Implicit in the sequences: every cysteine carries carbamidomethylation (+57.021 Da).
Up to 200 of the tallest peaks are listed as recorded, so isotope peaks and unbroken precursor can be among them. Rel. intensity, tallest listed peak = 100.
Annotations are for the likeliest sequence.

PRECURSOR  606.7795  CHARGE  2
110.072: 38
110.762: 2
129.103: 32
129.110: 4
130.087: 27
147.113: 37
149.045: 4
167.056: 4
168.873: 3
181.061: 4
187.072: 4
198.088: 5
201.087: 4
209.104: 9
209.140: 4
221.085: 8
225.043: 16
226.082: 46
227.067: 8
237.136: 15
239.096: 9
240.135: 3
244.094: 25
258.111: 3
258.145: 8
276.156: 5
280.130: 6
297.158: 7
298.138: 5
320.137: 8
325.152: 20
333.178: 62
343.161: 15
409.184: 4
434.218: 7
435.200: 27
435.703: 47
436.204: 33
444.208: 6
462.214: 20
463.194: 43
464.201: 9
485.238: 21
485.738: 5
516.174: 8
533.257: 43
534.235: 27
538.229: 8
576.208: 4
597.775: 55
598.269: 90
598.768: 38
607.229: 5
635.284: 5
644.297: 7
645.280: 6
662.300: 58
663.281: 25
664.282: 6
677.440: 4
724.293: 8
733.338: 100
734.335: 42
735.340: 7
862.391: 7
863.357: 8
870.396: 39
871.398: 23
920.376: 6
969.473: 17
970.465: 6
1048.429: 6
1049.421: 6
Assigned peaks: y(1) +K = 147.11; y(2) +E = 276.16; y(3) +G = 333.18; y(5) +AE = 533.26; y(6) +E = 662.30; y(7) +A = 733.34; y(8) +H = 870.40; y(8)²⁺ = 435.70; y(9) +V = 969.47; y(9)²⁺ = 485.24; b(2) +QD = 244.09; b(3) +V = 343.16; y(1)-H2O = 129.10; y(1)-NH3 = 130.09; y(2)-H2O = 258.15; y(4)-H2O = 444.21; y(6)-NH3 = 645.28; b(2)-H2O = 226.08; b(2)-NH3 = 227.07; b(3)-H2O = 325.15; b(4)-NH3 = 463.19; b(5)-NH3 = 534.24; b(6)-NH3 = 663.28; b(8)-NH3 = 863.36; b(9)-NH3 = 920.38; b(10)-H2O = 1048.43; p-H2O²⁺ = 597.78; p-NH3²⁺ = 598.27; internal EG = 187.07; internal AE = 201.09; internal HA = 209.10; internal VH-CO = 209.14; internal VH = 237.14; internal AEG = 258.11; internal HAEA = 409.18; H immonium = 110.07; y(8)²⁺+i = 436.20; b(4)-NH3+i = 464.20; y(9)²⁺+i = 485.74; p-NH3²⁺+i = 598.77; b(6)-NH3+i = 664.28; y(7)+i = 734.34; y(7)+2i = 735.34; y(8)+i = 871.40
Putative peptide: QDVHAEAEGEK
ID confidence: almost certain
Mods: none | Monoisotopic mass: 1211.5418 Da | Precursor mass error: +2.1 ppm | Taxon: Homo sapiens | Measured neutral mass: 1211.544 Da

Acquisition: The analysed material came from Homo sapiens. The data were collected using HCD fragmentation.